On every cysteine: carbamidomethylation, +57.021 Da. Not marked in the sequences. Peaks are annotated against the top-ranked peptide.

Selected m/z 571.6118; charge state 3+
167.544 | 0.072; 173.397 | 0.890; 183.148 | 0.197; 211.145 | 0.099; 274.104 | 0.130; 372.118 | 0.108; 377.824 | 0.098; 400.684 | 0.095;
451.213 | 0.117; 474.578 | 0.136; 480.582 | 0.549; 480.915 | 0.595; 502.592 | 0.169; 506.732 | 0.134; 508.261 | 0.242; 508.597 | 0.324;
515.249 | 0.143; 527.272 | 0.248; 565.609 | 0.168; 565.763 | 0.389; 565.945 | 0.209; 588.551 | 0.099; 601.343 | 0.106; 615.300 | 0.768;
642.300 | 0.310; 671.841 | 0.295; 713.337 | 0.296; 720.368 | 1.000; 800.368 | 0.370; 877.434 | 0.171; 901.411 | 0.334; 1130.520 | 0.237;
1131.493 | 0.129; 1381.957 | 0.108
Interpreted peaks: 527.272: y4, 642.300: y5 +D, 713.337: y6 +A, 800.368: y7 +S, 400.684: y7^2+, 901.411: y8 +T, 451.213: y8^2+, 515.249: y9^2+ +Q, 1130.520: y10 +T, 565.763: y10^2+, 615.300: y11^2+ +V, 671.841: y12^2+ +I, 720.368: y13^2+ +P, 480.582: y13^3+, 274.104: b3 +GDT, 506.732: y9-17^2+, 565.609: p-18^3+, 565.945: p-17^3+, 183.148: internal PI-28, 211.145: internal PI, 480.915: y13^3+ iso1
Candidate: GDTPIVTQTSADSQHR
Estimated probability: 0.99
PTMs: none
Monoisotopic mass: 1711.8125 Da
Mass error: +0.6 ppm
Intensity explained: 72%
Bond coverage: 10 of 15
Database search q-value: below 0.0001
Organism: Ferrimicrobium acidiphilum
Neutral mass: 1711.814 Da
Stretches of unproven order: G1-T3, S13-R16

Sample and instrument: Organism: Ferrimicrobium acidiphilum DSM 19497. The sample: run type: fraction series; strain: DSM 19497; material: cells; fraction: basic reverse phase fraction 03. enzyme=trypsin. Instrument: Orbitrap Fusion, HCD.